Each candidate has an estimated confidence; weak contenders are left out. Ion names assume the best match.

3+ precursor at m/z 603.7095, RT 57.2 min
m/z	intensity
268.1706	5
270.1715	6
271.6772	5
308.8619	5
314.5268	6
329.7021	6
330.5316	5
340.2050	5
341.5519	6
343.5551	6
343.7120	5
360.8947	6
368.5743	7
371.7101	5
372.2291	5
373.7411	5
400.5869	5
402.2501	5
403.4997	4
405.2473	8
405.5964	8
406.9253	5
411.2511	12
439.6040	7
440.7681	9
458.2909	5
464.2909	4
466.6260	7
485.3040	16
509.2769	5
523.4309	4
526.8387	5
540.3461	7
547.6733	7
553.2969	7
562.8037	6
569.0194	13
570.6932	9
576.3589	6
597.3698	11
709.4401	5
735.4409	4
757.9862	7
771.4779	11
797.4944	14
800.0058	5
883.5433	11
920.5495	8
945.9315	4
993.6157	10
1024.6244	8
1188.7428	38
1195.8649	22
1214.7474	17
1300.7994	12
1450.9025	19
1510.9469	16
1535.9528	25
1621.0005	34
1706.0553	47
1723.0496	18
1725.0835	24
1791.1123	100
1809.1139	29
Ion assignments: 329.7021 -> y5++; 340.2050 -> b3-H2O+; 464.2909 -> y8++; 597.3698 -> y11-NH3++; 800.0058 -> y15++; 1809.1139 -> p+
Possible sequences: {"IPFALGAVLAVVALWLR": "60%"}

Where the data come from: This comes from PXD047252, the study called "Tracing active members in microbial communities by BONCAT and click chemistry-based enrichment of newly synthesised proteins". Organisms in this study: Saccharomyces cerevisiae and Escherichia coli str. K-12 substr. W3110. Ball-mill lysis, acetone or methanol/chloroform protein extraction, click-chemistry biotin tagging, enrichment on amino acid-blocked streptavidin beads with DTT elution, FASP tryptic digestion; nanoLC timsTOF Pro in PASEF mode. Experimental condition: extract: newly synthesised protein eluate (amino acid-blocked streptavidin beads). Peptides were generated by digestion with trypsin. The instrument in this experiment was Bruker Daltonics timsTOF series.